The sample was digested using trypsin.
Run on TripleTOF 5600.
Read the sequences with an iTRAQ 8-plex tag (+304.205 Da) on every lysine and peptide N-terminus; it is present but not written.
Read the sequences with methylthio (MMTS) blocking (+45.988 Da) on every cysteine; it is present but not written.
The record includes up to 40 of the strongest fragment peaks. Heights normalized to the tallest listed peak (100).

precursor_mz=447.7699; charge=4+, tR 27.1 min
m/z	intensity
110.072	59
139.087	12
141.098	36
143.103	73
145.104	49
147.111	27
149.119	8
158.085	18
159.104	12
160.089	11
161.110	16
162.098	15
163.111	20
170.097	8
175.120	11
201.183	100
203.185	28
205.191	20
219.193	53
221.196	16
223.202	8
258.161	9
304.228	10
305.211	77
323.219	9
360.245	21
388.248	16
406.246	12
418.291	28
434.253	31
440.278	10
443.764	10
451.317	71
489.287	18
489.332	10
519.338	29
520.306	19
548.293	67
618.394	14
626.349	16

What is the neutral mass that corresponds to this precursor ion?
Applying (m/z − 1.00728) × 4 yields 1787.050 Da.

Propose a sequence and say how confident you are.
ENIKDEK - 90%

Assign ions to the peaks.
451.317 is y1 | 434.253 is b1 | 548.293 is b2 | 520.306 is a2 | 305.211 is whole tag

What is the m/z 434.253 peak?
The ion observed at m/z 434.253 is b1. It represents the first residue (E), charge 1+.

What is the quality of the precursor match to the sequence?
That is an error of -2.9 ppm, since the calculated m/z is 447.7712.

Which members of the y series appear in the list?
y1.